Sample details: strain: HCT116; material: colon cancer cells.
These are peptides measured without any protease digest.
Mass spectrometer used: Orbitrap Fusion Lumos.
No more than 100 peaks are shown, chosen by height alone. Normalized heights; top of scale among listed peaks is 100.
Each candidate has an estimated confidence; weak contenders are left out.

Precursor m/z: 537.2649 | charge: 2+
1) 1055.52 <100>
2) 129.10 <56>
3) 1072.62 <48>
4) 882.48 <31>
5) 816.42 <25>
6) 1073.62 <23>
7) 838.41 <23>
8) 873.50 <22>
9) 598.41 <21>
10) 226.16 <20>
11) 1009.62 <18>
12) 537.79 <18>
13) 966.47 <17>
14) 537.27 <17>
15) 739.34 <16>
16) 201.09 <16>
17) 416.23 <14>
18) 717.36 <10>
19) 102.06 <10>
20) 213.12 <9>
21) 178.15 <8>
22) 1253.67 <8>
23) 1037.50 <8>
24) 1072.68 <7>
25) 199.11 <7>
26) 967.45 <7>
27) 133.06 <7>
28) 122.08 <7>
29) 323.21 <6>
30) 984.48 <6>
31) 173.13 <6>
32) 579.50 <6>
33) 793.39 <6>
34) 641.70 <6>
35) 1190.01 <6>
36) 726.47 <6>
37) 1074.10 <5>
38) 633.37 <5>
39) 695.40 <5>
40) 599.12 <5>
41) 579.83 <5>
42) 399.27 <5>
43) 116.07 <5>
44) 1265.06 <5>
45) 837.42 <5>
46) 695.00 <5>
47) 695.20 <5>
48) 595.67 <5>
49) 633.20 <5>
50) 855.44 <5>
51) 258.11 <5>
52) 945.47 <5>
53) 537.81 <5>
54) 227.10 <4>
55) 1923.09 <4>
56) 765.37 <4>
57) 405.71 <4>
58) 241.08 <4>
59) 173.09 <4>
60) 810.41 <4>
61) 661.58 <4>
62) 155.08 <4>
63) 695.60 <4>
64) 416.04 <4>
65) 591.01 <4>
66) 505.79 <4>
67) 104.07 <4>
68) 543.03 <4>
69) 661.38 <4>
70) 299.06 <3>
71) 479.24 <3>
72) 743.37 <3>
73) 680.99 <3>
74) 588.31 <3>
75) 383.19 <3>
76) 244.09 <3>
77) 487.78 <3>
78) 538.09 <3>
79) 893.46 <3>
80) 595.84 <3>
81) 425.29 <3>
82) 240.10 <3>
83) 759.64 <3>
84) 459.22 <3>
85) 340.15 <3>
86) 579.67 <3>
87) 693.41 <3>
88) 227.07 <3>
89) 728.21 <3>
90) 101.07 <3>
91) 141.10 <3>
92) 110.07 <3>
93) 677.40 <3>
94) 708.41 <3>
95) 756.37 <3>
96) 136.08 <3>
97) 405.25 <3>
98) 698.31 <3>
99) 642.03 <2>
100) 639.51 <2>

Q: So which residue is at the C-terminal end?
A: A, alanine.

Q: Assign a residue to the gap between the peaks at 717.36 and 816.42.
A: Between the peaks lies a gap of 99.06, matching valine (V), for which the residue mass is 99.07.

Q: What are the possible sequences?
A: QEVERNVEA
Chance of being right: 99%

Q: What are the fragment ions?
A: [(816.42, "y7"), (838.41, "b7-NH3"), (966.47, "b8-H2O"), (537.27, "precursor++"), (739.34, "b6-NH3"), (201.09, "y2-H2O"), (717.36, "y6"), (102.06, "imm. E"), (967.45, "b8-NH3"), (984.48, "b8"), (837.42, "b7-H2O"), (855.44, "b7"), (258.11, "b2"), (945.47, "y8"), (241.08, "b2-NH3"), (588.31, "y5"), (240.10, "b2-H2O"), (340.15, "b3-NH3"), (101.07, "a1"), (756.37, "b6")]

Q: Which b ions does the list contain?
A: b2, b6, b7 and b8.